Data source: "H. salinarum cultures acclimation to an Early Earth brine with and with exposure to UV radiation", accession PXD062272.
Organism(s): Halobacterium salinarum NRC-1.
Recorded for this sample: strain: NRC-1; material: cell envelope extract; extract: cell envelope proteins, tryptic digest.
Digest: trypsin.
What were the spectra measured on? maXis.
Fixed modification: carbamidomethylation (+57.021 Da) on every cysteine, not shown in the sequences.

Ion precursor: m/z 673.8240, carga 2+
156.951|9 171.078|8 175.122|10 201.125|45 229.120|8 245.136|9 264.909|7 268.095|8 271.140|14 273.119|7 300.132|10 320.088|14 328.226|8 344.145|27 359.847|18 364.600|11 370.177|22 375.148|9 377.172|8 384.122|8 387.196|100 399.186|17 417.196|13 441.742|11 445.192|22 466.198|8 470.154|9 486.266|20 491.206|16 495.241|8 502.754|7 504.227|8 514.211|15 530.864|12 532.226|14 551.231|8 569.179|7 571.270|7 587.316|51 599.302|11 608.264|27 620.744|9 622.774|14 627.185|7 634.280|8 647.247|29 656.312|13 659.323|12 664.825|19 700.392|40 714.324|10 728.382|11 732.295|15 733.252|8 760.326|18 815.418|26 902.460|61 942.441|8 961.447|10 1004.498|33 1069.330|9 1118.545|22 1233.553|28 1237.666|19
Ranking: {"IDDTSDITVPDR": "very strong, 99%"}
Formula: C55H91N15O24 | Mass error: -2.0 ppm | Matched intensity: 57% | Bonds covered: 10 of 11 | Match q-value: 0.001 | Protein's organism: Halobacterium salinarum | Stretches of unproven order: P10-D11
Fragment assignments: 175.122 y1, 201.125 a2, 229.120 b2, 273.119 y2-NH3, 344.145 b3, 370.177 y3-NH3, 387.196 y3, 417.196 a4, 445.192 b4, 486.266 y4, 504.227 a5, 514.211 b5-H2O, 532.226 b5, 587.316 y5, 647.247 b6, 664.825 precursor-H2O²⁺, 700.392 y6, 760.326 b7, 815.418 y7, 902.460 y8, 942.441 b9-H2O, 1118.545 y10, 1233.553 y11